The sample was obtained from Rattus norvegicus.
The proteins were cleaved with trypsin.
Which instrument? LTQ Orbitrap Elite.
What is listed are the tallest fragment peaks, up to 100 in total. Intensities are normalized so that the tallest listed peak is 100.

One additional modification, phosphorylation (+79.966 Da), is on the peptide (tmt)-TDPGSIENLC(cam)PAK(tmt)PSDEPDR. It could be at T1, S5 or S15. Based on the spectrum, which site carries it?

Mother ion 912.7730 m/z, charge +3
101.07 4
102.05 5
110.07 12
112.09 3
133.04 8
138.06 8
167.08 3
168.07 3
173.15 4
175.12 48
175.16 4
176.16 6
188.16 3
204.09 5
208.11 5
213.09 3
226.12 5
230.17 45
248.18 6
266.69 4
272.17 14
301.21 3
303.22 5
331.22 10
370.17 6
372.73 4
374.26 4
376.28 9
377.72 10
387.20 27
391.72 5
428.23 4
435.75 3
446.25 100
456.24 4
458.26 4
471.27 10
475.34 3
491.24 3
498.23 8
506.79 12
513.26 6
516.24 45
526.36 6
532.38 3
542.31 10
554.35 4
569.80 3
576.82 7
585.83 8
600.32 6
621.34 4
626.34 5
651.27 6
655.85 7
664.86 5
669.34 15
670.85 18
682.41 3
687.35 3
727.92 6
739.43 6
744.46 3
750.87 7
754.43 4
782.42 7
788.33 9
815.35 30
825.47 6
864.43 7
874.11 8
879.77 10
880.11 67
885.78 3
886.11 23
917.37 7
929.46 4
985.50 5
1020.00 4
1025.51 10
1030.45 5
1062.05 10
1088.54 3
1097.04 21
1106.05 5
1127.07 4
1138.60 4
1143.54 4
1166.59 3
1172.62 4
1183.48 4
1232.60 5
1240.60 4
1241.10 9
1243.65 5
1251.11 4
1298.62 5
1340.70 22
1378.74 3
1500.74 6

Ion(s) b1+ at 331.22, b2+ at 446.25 and b4+ at 600.32: match for S5, no match for T1. When tested against y10++ at 670.85, y7+ at 815.35 and y10+ at 1340.70, the placement at S5 holds and the placement at S15 does not. It is on S5, making the peptide (tmt)-TDPGS(ph)IENLC(cam)PAK(tmt)PSDEPDR.

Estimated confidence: near certain, 99%
Fragment annotation:
ion	m/z
b2+	446.25
p-H3PO4+++	880.11
y1+	175.12
y4+	516.24
whole tag	230.17
y7+	815.35
y3+	387.20
y10+	1340.70
y18-H3PO4++	1097.04
y10++	670.85
b5-H3PO4+	669.34
b8-H3PO4+	1025.51
b16-H3PO4++	1062.05
b1+	331.22
imm. C(cam)	133.04
y4-H2O+	498.23
b6-H3PO4+	782.42
y13++	864.43
y11++	750.87
y3-NH3+	370.17
int PAK(tmt)	526.36
b4+	600.32
y11+	1500.74
int PAK(tmt)PSD	825.47
b19-H3PO4++	1232.60
imm. E	102.05
a1+	303.22
y15++	985.50
y9+	1243.65
b10-H3PO4+	1298.62
b9-H3PO4+	1138.60
y16-H3PO4++	1020.00
b2-H2O+	428.23
y8+	1172.62
imm. R-NH3	112.09
int DP	213.09